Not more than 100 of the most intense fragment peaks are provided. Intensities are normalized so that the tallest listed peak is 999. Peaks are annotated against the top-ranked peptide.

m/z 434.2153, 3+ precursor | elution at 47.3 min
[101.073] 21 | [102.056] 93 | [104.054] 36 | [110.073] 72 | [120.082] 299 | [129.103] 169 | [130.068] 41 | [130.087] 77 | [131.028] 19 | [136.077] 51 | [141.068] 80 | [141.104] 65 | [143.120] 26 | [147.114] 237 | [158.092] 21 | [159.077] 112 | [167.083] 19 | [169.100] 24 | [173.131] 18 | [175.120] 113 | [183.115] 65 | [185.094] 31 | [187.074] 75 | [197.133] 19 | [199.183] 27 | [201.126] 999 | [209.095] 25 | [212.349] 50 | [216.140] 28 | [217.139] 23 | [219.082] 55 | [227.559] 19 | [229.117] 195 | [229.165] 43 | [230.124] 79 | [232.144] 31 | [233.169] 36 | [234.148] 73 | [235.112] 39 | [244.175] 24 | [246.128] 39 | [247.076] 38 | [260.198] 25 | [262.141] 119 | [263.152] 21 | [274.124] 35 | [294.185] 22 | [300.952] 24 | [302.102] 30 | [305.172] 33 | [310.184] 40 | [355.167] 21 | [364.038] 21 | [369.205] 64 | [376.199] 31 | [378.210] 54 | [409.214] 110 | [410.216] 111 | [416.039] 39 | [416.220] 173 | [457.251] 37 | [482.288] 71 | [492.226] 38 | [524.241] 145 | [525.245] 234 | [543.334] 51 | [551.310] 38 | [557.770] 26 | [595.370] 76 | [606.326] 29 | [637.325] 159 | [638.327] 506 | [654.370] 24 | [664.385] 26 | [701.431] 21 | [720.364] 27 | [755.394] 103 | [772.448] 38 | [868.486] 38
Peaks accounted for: 175.120 is y1, 232.144 is y2, 369.205 is y3, 482.288 is y4, 595.370 is y5, 755.394 is y6, 378.210 is y6++, 868.486 is y7, 557.770 is y9++, 187.074 is b2, 302.102 is b3, 158.092 is y1-NH3, 159.077 is a2, 102.056 is Imm-E, 104.054 is Imm-M, 110.073 is Imm-H
Hits: {"GEDMLC[Carbamidomethyl]LLHGR": "90%"}
Elemental formula: C53H89N17O17S2
Calculated monoisotopic mass: 1299.6064 Da
Precursor error: +13.6 ppm
Share of listed intensity explained: 16%
Protein match: Inositol 1,4,5-trisphosphate receptor-interacting protein (ITPRIP, Q8IWB1)
Residues: 263-273
Organism: Homo sapiens
Measured neutral mass: 1299.624 Da
Cleavage: one end was not made by the enzyme

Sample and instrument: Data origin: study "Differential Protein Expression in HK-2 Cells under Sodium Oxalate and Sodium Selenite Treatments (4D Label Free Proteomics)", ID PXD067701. Source organism: Homo sapiens. Human proximal tubular HK-2 cells were exposed to sodium oxalate (with sodium selenite also studied) to investigate oxalate-induced injury and ferroptosis by label-free proteomics. These runs hold untreated HK-2 cells and sodium oxalate-treated cells, three replicates each. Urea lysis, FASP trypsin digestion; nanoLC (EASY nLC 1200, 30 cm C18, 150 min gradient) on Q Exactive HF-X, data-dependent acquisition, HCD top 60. Cleaved with trypsin. Frag. method: HCD.